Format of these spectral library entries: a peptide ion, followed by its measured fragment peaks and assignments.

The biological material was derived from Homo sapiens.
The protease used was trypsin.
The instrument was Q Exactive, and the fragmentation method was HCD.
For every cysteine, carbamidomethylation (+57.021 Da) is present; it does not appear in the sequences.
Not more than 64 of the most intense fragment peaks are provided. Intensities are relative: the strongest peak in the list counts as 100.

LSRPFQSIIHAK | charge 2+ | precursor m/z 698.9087
#1 110.071;100 <immonium H>
#2 115.087;9
#3 120.081;6 <immonium F>
#4 129.102;91 <y1-H2O>
#5 130.086;6 <y1-NH3>
#6 133.043;5
#7 143.118;17
#8 144.081;9
#9 147.113;14 <y1>
#10 171.113;8
#11 175.119;10
#12 181.108;5 <internal HA-CO>
#13 197.165;7
#14 209.103;21 <internal HA>
#15 218.150;25 <y2>
#16 227.114;5
#17 230.150;9
#18 251.151;8 <internal IH>
#19 261.156;6
#20 343.233;10
#21 355.209;34 <y3>
#22 357.225;13 <b3>
#23 456.316;6
#24 465.264;6 <b8 2+>
#25 468.292;7 <y4>
#26 492.794;14
#27 532.319;5
#28 541.321;63
#29 544.272;25
#30 557.340;28
#31 576.336;16
#32 590.334;35 <b10 2+>
#33 625.853;22 <b11 2+>
#34 634.857;7
#35 639.236;5
#36 685.434;5
#37 689.900;8 <precursor-H2O 2+>
#38 690.399;11 <precursor-NH3 2+>
#39 703.232;8
#40 754.411;9
#41 755.410;14
#42 786.483;6
#43 790.301;5
#44 816.435;13 <b7>
#45 854.294;6
#46 887.532;8
#47 901.522;14 <a8>
#48 929.519;36 <b8>
#49 940.469;6
#50 943.461;49
#51 950.393;7
#52 984.581;12
#53 1014.403;16
#54 1014.608;38 <a9>
#55 1040.584;9 <y9>
#56 1042.602;97 <b9>
#57 1054.560;7
#58 1056.544;15
#59 1081.638;7
#60 1151.671;7 <a10>
#61 1155.608;23
#62 1169.630;16
#63 1179.661;16 <b10>
#64 1268.709;7
Conf.: very strong

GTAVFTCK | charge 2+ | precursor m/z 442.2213
#1 102.055;4
#2 110.071;3
#3 112.087;2
#4 113.071;19
#5 119.082;3
#6 120.081;18 <immonium F>
#7 123.055;2
#8 129.102;15 <y1-H2O>
#9 130.086;5 <y1-NH3>
#10 131.081;30 <a2>
#11 133.043;9 <immonium C(cam)>
#12 141.066;34 <b2-H2O>
#13 143.118;29 <internal AV-CO>
#14 145.097;5 <internal TA-CO>
#15 147.113;9 <y1>
#16 151.050;4
#17 158.092;3
#18 159.076;21 <b2>
#19 167.081;13
#20 171.113;11 <internal AV>
#21 173.092;3 <internal TA>
#22 175.119;17
#23 181.060;2
#24 184.108;6
#25 209.404;2
#26 212.103;64 <b3-H2O>
#27 215.139;5
#28 221.128;3 <internal FT-CO>
#29 222.124;12
#30 230.114;9 <b3>
#31 240.134;2
#32 247.143;4 <internal VF>
#33 249.123;3 <internal FT>
#34 262.085;10 <internal TC>
#35 272.106;2
#36 278.134;5 <y4 2+>
#37 283.176;4
#38 289.132;7 <y2-H2O>
#39 290.116;4 <y2-NH3>
#40 301.187;7 <a4>
#41 307.143;57 <y2>
#42 318.181;3 <internal AVF>
#43 329.181;3 <b4>
#44 361.198;14
#45 390.179;3 <y3-H2O>
#46 391.143;8 <internal FTC-H2O>
#47 408.191;49 <y3>
#48 409.157;2 <internal FTC>
#49 412.246;30
#50 419.226;2 <internal TAVF>
#51 420.758;3
#52 433.219;5 <precursor-H2O 2+>
#53 433.258;9
#54 511.299;3
#55 512.299;4
#56 537.248;17 <y4-H2O>
#57 555.259;100 <y4>
#58 636.317;4 <y5-H2O>
#59 654.327;44 <y5>
#60 680.425;5
#61 686.401;6
#62 707.353;3 <y6-H2O>
#63 708.416;4
#64 725.363;48 <y6>
Conf.: very strong

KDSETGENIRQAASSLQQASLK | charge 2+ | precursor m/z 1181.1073
#1 117.724;4
#2 129.102;5 <y1-H2O>
#3 130.285;4
#4 131.230;37
#5 131.237;6
#6 131.286;30
#7 131.292;4
#8 147.112;4 <y1>
#9 295.265;5
#10 295.343;8
#11 295.392;6
#12 303.880;4
#13 347.228;12 <y3>
#14 418.265;14 <y4>
#15 529.297;3 <y5-NH3>
#16 546.324;13 <y5>
#17 674.382;9 <y6>
#18 747.311;7 <b7>
#19 787.469;5 <y7>
#20 861.353;3 <b8>
#21 874.503;6 <y8>
#22 908.445;8 <b17 2+>
#23 951.503;12 <y18 2+>
#24 961.532;8 <y9>
#25 963.964;3 <b18-NH3 2+>
#26 972.471;16 <b18 2+>
#27 974.442;3 <b9>
#28 993.991;5
#29 998.985;4 <b19-H2O 2+>
#30 1007.991;19 <b19 2+>
#31 1032.568;6 <y10>
#32 1033.986;3
#33 1042.504;15 <b20-H2O 2+>
#34 1050.535;6 <y20-H2O 2+>
#35 1051.508;30 <b20 2+>
#36 1059.541;89 <y20 2+>
#37 1073.578;6
#38 1085.044;5
#39 1090.522;5
#40 1094.054;10
#41 1099.043;18 <b21-H2O 2+>
#42 1103.601;4 <y11>
#43 1108.048;36 <b21 2+>
#44 1117.053;32 <y21 2+>
#45 1130.544;6 <b10>
#46 1159.092;7
#47 1163.086;7
#48 1163.585;13
#49 1166.091;3
#50 1172.095;57 <precursor-H2O 2+>
#51 1172.593;100 <precursor-NH3 2+>
#52 1231.660;4 <y12>
#53 1258.601;4 <b11>
#54 1329.641;5 <b12>
#55 1387.760;6 <y13>
#56 1400.681;9 <b13>
#57 1487.706;4 <b14>
#58 1614.894;6 <y15>
#59 1659.841;4
#60 1687.818;10 <b16>
#61 1800.953;3 <y17>
#62 1815.878;11 <b17>
#63 1943.938;7 <b18>
#64 2014.982;6 <b19>
Conf.: very strong

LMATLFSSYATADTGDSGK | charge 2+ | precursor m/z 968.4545
#1 110.072;53
#2 120.081;20 <immonium F>
#3 129.102;45 <y1-H2O>
#4 136.076;10 <immonium Y>
#5 147.113;13 <y1>
#6 169.134;31
#7 173.092;13 <internal AT>
#8 197.128;13 <internal TL-H2O>
#9 215.139;17 <internal TL>
#10 217.137;41 <a2>
#11 228.134;10
#12 235.119;19
#13 242.150;16
#14 244.166;12
#15 245.132;50 <b2>
#16 268.166;27 <internal ATL-H2O>
#17 286.122;24 <internal MAT-H2O>
#18 286.176;10 <internal ATL>
#19 291.166;22 <y3>
#20 304.132;11 <internal MAT>
#21 316.169;19 <b3>
#22 389.221;10 <a4>
#23 399.206;41 <b4-H2O>
#24 417.216;29 <b4>
#25 463.214;21 <y5>
#26 502.303;13 <a5>
#27 512.290;15 <b5-H2O>
#28 530.302;10 <b5>
#29 559.248;13
#30 564.261;62 <y6>
#31 659.360;9 <b6-H2O>
#32 679.289;35 <y7>
#33 718.376;27
#34 719.379;32
#35 730.260;11
#36 750.326;35 <y8>
#37 851.372;56 <y9>
#38 857.411;17
#39 858.319;13
#40 884.520;10
#41 905.493;10
#42 922.410;60 <y10>
#43 963.469;11
#44 971.400;13
#45 1005.539;10
#46 1006.542;10
#47 1013.005;27
#48 1032.464;10
#49 1032.804;11
#50 1070.167;10
#51 1085.473;44 <y11>
#52 1119.044;24
#53 1126.647;37
#54 1132.608;11
#55 1133.608;11
#56 1156.563;14
#57 1172.505;50 <y12>
#58 1241.525;11 <y13-H2O>
#59 1259.537;100 <y13>
#60 1262.674;10
#61 1309.702;14
#62 1388.594;14 <y14-H2O>
#63 1406.606;92 <y14>
#64 1519.691;20 <y15>
Conf.: very strong

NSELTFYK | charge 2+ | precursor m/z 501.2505
#1 102.055;21 <immonium E>
#2 110.071;46
#3 115.050;8
#4 120.081;52 <immonium F>
#5 129.066;15
#6 129.102;76 <y1-H2O>
#7 130.086;41 <y1-NH3>
#8 136.076;48 <immonium Y>
#9 147.113;71 <y1>
#10 157.061;28
#11 157.097;17
#12 159.091;8
#13 171.149;37
#14 174.087;39 <a2>
#15 175.119;20
#16 183.112;6
#17 185.055;17 <b2-NH3>
#18 189.086;14 <internal SE-CO>
#19 199.144;14
#20 199.180;17
#21 200.139;16
#22 202.082;39 <b2>
#23 208.997;11
#24 215.139;8 <internal LT>
#25 217.082;7 <internal SE>
#26 221.128;7 <internal TF-CO>
#27 227.175;8
#28 228.134;14
#29 243.134;8 <internal EL>
#30 249.123;7 <internal TF>
#31 267.060;13
#32 283.143;8
#33 288.202;15
#34 303.883;7
#35 310.176;68 <y2>
#36 313.114;7 <b3-H2O>
#37 314.098;6 <b3-NH3>
#38 324.145;6
#39 326.171;14
#40 331.124;7 <b3>
#41 344.196;14
#42 420.787;13
#43 423.186;8
#44 440.215;8 <y3-NH3>
#45 457.242;46 <y3>
#46 469.733;7
#47 473.238;8
#48 531.286;8
#49 558.291;100 <y4>
#50 564.811;7
#51 635.302;8
#52 651.838;8
#53 671.315;6
#54 671.375;95 <y5>
#55 694.349;7
#56 706.340;7
#57 774.447;12
#58 782.407;29 <y6-H2O>
#59 800.418;46 <y6>
#60 816.460;13
#61 819.424;6
#62 887.448;29 <y7>
#63 897.433;29
#64 928.448;8
Conf.: very strong

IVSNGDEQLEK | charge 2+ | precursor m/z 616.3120
#1 110.071;3
#2 113.271;5
#3 116.799;1
#4 120.081;1
#5 129.102;23 <y1-H2O>
#6 130.086;6 <y1-NH3>
#7 136.075;1
#8 147.112;7 <y1>
#9 159.112;1 <internal VS-CO>
#10 175.119;2
#11 185.056;1
#12 185.155;2
#13 185.165;79 <a2>
#14 187.107;2 <internal VS>
#15 202.082;2 <internal SN>
#16 209.489;2
#17 209.499;2
#18 213.159;22 <b2>
#19 216.134;6
#20 218.149;1
#21 240.134;2
#22 242.149;7 <internal QL>
#23 246.621;1
#24 258.145;4 <y2-H2O>
#25 276.154;2 <y2>
#26 288.202;3
#27 289.187;1
#28 300.192;2 <b3>
#29 303.870;1
#30 303.887;2
#31 313.186;2
#32 344.192;3
#33 384.224;1
#34 389.239;5 <y3>
#35 402.271;1
#36 485.163;1
#37 492.720;1
#38 500.268;2 <y4-NH3>
#39 502.524;1
#40 503.172;1
#41 517.296;7 <y4>
#42 584.337;1
#43 596.191;1
#44 628.328;2 <y5-H2O>
#45 631.231;2
#46 646.339;10 <y5>
#47 716.314;1
#48 726.303;2
#49 727.290;2
#50 744.313;6
#51 761.362;2 <y6>
#52 775.381;2
#53 818.386;16 <y7>
#54 873.365;1
#55 888.465;6
#56 932.428;12 <y8>
#57 984.420;1
#58 998.505;1
#59 999.497;5
#60 1001.448;2 <y9-H2O>
#61 1002.437;11 <y9-NH3>
#62 1016.522;6
#63 1019.461;100 <y9>
#64 1118.526;11 <y10>
Conf.: very strong